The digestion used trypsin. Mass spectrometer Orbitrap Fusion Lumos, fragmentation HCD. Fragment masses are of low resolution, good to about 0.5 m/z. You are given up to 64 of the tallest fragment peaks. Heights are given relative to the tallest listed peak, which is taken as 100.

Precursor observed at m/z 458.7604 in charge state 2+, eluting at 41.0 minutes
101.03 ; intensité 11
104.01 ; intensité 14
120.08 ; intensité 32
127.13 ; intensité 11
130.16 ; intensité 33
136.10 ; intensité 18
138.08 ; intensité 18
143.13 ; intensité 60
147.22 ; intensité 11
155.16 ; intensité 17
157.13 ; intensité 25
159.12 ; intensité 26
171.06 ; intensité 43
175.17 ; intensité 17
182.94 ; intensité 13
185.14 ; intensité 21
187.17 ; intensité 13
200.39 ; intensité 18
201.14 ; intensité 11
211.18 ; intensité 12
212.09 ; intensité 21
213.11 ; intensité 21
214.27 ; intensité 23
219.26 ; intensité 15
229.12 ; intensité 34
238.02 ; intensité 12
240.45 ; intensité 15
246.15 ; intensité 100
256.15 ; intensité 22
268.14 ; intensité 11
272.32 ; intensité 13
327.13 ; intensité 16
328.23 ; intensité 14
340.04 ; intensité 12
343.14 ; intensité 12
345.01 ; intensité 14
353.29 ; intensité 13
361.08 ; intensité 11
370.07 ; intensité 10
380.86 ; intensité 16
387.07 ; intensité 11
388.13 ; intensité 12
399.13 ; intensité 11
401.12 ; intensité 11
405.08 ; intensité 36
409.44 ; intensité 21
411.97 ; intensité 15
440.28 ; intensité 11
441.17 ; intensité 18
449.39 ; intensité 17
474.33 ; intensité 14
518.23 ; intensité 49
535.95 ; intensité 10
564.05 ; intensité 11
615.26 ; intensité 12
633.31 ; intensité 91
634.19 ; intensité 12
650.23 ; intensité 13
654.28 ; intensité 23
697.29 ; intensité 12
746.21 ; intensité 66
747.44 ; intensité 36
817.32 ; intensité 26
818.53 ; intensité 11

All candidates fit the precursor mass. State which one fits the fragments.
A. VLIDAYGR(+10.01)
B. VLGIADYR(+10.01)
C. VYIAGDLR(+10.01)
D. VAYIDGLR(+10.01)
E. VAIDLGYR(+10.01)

Result: E, VAIDLGYR(+10.01).

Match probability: 0.98
Marked peaks: y5 at 633.31 | y6 at 746.21 | a2 at 143.13 | y4 at 518.23 | b2 at 171.06 | y3 at 405.08 | y7 at 817.32 | a3 at 256.15 | y1 at 185.14 | imm Y at 136.10 | y5 13C at 634.19 | y3-NH3 at 388.13 | y3-H2O at 387.07 | b4 at 399.13